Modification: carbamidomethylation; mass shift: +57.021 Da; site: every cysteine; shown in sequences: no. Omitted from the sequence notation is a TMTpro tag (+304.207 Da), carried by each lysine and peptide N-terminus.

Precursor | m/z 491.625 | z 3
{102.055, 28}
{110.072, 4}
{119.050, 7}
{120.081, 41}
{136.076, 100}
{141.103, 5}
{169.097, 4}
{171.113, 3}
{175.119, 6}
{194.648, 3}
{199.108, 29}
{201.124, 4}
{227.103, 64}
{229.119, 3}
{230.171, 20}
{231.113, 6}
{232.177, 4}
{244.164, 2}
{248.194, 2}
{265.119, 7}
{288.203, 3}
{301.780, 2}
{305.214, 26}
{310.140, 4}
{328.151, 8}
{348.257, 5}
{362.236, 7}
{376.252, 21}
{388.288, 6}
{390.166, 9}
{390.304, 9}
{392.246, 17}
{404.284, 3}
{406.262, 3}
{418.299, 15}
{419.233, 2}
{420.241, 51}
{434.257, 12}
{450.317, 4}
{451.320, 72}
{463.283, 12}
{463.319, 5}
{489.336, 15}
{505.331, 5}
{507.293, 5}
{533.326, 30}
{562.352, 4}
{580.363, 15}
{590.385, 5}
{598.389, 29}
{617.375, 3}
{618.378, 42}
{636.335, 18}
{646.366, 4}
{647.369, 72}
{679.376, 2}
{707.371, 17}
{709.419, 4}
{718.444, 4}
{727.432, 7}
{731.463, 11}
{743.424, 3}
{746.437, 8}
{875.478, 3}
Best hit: DLNVEFK
ID confidence: 99%
Modifications: only the fixed ones | Share of listed intensity explained: 42% | Bonds covered: 6 of 6 | Precursor neutral mass: 1471.853 Da | Stretches of unproven order: none
Peak identities:
{102.055, 28} (immonium E)
{110.072, 4} (n/a)
{119.050, 7} (n/a)
{120.081, 41} (immonium F)
{136.076, 100} (n/a)
{141.103, 5} (n/a)
{169.097, 4} (n/a)
{171.113, 3} (n/a)
{175.119, 6} (n/a)
{194.648, 3} (n/a)
{199.108, 29} (n/a)
{201.124, 4} (n/a)
{227.103, 64} (n/a)
{229.119, 3} (n/a)
{230.171, 20} (n/a)
{231.113, 6} (n/a)
{232.177, 4} (n/a)
{244.164, 2} (n/a)
{248.194, 2} (n/a)
{265.119, 7} (n/a)
{288.203, 3} (n/a)
{301.780, 2} (n/a)
{305.214, 26} (whole tag)
{310.140, 4} (n/a)
{328.151, 8} (n/a)
{348.257, 5} (n/a)
{362.236, 7} (n/a)
{376.252, 21} (n/a)
{388.288, 6} (n/a)
{390.166, 9} (n/a)
{390.304, 9} (n/a)
{392.246, 17} (a(1))
{404.284, 3} (n/a)
{406.262, 3} (n/a)
{418.299, 15} (n/a)
{419.233, 2} (n/a)
{420.241, 51} (b(1))
{434.257, 12} (n/a)
{450.317, 4} (n/a)
{451.320, 72} (y(1))
{463.283, 12} (n/a)
{463.319, 5} (n/a)
{489.336, 15} (n/a)
{505.331, 5} (a(2))
{507.293, 5} (n/a)
{533.326, 30} (b(2))
{562.352, 4} (n/a)
{580.363, 15} (n/a)
{590.385, 5} (n/a)
{598.389, 29} (y(2))
{617.375, 3} (n/a)
{618.378, 42} (n/a)
{636.335, 18} (n/a)
{646.366, 4} (n/a)
{647.369, 72} (b(3))
{679.376, 2} (n/a)
{707.371, 17} (n/a)
{709.419, 4} (y(3)-H2O)
{718.444, 4} (a(4))
{727.432, 7} (y(3))
{731.463, 11} (n/a)
{743.424, 3} (n/a)
{746.437, 8} (b(4))
{875.478, 3} (b(5))

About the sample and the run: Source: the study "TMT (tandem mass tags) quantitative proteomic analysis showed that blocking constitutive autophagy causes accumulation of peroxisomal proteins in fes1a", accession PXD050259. The sample originates from Arabidopsis thaliana. The study asks how autophagy contributes to acquired thermotolerance in Arabidopsis lacking the HSP70 co-chaperone FES1a. atg7 and atg7 fes1a seedlings were heat-acclimated, exposed to lethal heat stress and allowed to recover for 24 h, with unstressed seedlings as controls, in three biological replicates. Proteomes were compared by TMT quantitative proteomics. Sample details: material: seedlings; medium: MS solid medium. Enzyme: trypsin. Instrument: Q Exactive HF, HCD.